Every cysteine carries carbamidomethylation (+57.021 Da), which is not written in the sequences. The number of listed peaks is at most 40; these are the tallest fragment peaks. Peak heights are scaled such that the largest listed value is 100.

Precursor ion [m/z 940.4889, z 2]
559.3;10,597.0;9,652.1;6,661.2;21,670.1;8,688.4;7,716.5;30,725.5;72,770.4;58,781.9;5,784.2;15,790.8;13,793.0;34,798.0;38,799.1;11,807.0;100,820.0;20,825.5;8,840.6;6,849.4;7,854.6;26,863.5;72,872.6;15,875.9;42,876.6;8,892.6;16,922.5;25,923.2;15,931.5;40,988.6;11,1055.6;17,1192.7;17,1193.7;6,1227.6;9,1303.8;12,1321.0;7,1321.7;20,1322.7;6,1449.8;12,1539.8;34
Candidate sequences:
1. EGLPLR[Label:13C(6)15N(4)]SEYHEQYLK[Label:13C(6)15N(2)] (0.99)
Mods: a heavy SILAC label on R6 and a heavy SILAC label on K15 | Molecular formula: C72[13C]12H128N16[15N]6O26 | Precursor mass error: +2.0 ppm | Backbone bonds with an ion: 8 of 14 | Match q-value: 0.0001 | Taxon: Staphylococcus aureus | Order not fixed by the main ion series: G2-E8
Assignments: y4 or y8++ = 559.3, b10++ = 597.0, y5 = 688.4, b12++ = 725.5, y12-H2O++ = 781.9, b13++ = 807.0, y6 = 825.5, b14++ = 863.5, y14++ = 875.9, b8 = 892.6, p-H2O++ = 931.5, y7 = 988.6, b9 = 1055.6, b10 = 1192.7, b10 isotope = 1193.7, b11-H2O = 1303.8, b11 = 1321.7, b11 isotope = 1322.7, b12 = 1449.8

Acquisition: Source species: Staphylococcus aureus subsp. aureus str. Newman. The proteins had been digested by trypsin. Fragmentation mode: CID. Fragment tolerance: 0.5 m/z.